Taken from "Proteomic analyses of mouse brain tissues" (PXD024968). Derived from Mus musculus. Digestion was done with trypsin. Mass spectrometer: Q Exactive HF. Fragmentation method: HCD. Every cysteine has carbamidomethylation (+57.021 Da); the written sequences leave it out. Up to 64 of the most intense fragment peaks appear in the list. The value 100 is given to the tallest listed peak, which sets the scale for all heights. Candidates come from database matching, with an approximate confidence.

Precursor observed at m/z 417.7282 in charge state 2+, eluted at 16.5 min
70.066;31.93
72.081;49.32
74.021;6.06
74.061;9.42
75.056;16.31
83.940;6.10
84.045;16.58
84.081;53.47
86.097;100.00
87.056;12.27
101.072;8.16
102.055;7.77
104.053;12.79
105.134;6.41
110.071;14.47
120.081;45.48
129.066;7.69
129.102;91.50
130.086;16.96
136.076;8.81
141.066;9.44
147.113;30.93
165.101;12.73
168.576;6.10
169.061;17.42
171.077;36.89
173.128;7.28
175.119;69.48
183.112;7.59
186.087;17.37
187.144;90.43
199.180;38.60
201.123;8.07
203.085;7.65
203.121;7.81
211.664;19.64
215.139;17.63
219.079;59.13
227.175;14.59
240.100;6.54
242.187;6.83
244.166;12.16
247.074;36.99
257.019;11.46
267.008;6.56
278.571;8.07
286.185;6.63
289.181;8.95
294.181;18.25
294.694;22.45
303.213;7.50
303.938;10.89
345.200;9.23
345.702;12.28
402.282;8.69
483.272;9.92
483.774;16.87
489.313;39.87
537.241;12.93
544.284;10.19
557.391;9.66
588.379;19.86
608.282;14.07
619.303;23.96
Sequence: DMVSVKR (confidence 99%)
Calculated monoisotopic mass: 833.4429 Da; Error: -1.3 ppm; Bond coverage: 5 of 6; Protein match: Glycine--tRNA ligase (Gars1, Q9CZD3); Species: Mus musculus; Observed mass: 833.442 Da; Order taken from the database: D1-M2
Ion assignments:
y1	175.12
y2	303.21
y3	402.28
y4	489.31
y5	588.38
y5++	294.69
b2	247.07
y2-NH3	286.19
a2	219.08
immonium V	72.08
immonium K-NH3	84.08
immonium M	104.05